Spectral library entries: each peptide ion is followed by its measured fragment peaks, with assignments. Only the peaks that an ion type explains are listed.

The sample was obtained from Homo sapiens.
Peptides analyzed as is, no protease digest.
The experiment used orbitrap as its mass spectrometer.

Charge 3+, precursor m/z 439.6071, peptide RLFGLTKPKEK
120.081 4 F immonium
129.102 74 y(1)-H2O+
130.086 8 y(1)-NH3+
147.113 11 y(1)+
251.156 4 y(4)++
258.145 5 y(2)-H2O+
276.156 6 y(2)+
337.187 4 int PKE-H2O
355.198 5 int PKE
365.726 4 y(6)++
399.753 5 b(7)-H2O++
474.282 27 b(4)+
483.293 7 y(4)-H2O+
501.303 42 y(4)+
521.331 4 b(9)++
559.372 15 a(5)+
587.365 26 b(5)+
629.394 4 y(5)+
660.420 13 a(6)+
670.401 7 b(6)-H2O+
688.414 20 b(6)+
730.446 6 y(6)+
816.507 16 b(7)+
1152.689 13 b(10)-H2O+
1170.700 13 b(10)+
1316.804 100 prec+
Est. probability: 99%

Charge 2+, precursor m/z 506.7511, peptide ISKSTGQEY
84.045 7 E-H2O immonium
84.081 5 K-NH3 immonium
86.097 100 L/I immonium
101.071 4 Q immonium
102.055 13 E immonium
136.076 26 Y immonium
173.128 13 a(2)+
182.081 52 y(1)+
186.088 3 int GQ
201.124 12 b(2)+
216.135 4 int SK
293.113 35 y(2)-H2O+
311.124 4 y(2)+
374.166 4 int STGQ
407.701 2 b(8)-NH3++
499.290 2 b(5)-H2O+
574.317 2 b(6)+
702.377 16 b(7)+
812.380 18 y(7)+
831.421 7 b(8)+
882.388 3 y(8)-NH3+
899.410 21 y(8)+
Est. probability: 99%

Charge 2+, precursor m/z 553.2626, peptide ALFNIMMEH
84.045 8 E-H2O immonium
86.097 100 L/I immonium
110.072 12 H immonium
120.081 89 F immonium
156.077 27 y(1)+
157.134 42 a(2)+
185.129 21 b(2)+
267.109 6 y(2)-H2O+
285.119 11 y(2)+
375.203 7 int LFN
416.161 12 y(3)+
547.201 25 y(4)+
660.284 13 y(5)+
774.327 23 y(6)+
921.392 18 y(7)+
Est. probability: 99%

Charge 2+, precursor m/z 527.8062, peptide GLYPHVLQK
84.045 3 Q-NH3 immonium
84.081 8 K-NH3 immonium
86.097 10 L/I immonium
110.072 5 H immonium
129.102 19 y(1)-H2O+
130.086 5 y(1)-NH3+
136.076 82 Y immonium
143.118 13 a(2)+
147.113 9 y(1)+
171.113 17 b(2)+
235.119 12 int PH
237.135 2 int HV
242.150 4 int LQ
258.145 3 y(2)-NH3+
275.171 2 y(2)+
334.187 4 int PHV
388.255 6 y(3)+
447.272 6 int PHVL
487.324 7 y(4)+
575.330 7 int PHVLQ
624.383 28 y(5)+
667.358 3 b(6)+
721.435 100 y(6)+
780.442 2 b(7)+
884.499 26 y(7)+
Est. probability: 99%

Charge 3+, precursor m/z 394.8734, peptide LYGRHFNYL
120.081 32 F immonium
132.102 13 y(1)+
136.076 100 Y immonium
249.161 14 a(2)+
314.173 3 b(5)++
377.194 18 int YGR
387.707 5 b(6)++
490.277 5 b(4)+
514.253 6 int YGRH
599.344 6 a(5)+
627.338 16 b(5)+
746.413 28 a(6)+
774.405 2 b(6)+
860.460 2 a(7)+
888.450 24 b(7)+
Est. probability: 98%